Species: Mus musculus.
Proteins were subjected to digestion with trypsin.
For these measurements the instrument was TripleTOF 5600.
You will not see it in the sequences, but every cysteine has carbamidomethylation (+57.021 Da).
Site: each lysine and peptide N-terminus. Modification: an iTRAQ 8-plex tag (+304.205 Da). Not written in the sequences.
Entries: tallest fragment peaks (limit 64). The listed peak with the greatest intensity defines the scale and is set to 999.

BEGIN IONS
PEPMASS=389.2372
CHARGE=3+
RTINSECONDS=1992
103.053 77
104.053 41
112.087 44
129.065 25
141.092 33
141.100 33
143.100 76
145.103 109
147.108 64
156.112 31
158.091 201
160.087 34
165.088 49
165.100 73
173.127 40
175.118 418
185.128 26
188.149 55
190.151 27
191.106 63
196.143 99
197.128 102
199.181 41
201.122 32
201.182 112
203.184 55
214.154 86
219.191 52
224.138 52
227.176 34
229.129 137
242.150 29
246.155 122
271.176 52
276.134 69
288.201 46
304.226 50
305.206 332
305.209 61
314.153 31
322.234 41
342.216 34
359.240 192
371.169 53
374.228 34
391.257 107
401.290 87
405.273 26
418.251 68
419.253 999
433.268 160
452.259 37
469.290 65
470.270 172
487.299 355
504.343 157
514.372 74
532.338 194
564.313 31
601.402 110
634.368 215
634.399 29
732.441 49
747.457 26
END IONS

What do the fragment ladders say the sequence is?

Charge 3+ and m/z 389.2372 put the neutral mass of the precursor at 1164.690 Da.

y ladder (C-terminus first), start = water + proton (19.018):
y1 175.118: +156.100 = R
y2 246.155: +71.037 = A
y3 359.240: +113.085 = L/I
y4 487.299: +128.059 = Q
y5 634.368: +147.069 = F
y6 747.457: +113.089 = L/I
Subtract the last y ion from the whole peptide (MH+): 418.24 = N with the terminal +304.21

With a proton (1.007) as the starting point, the b ladder from the N-terminus reads:
b1 419.253: +418.246 = N with the terminal +304.21
b2 532.338: +113.085 = L/I

Spectrum assigned to NLFQLAR (calc. 1164.692 Da). The masses do not tell L from I, so that choice is not read from the ladders.

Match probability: 99%
Annotation:
175.118  y1
246.155  y2
359.240  y3
487.299  y4
634.368  y5
747.457  y6
374.228  y6²⁺
419.253  b1
532.338  b2
158.091  y1-NH3
229.129  y2-NH3
342.216  y3-NH3
469.290  y4-H2O
470.270  y4-NH3
391.257  a1
504.343  a2
185.128  int(LA)
214.154  int(QL-CO)
242.150  int(QL)
276.134  int(FQ)
112.087  R-NH3 immonium
305.209  tag ion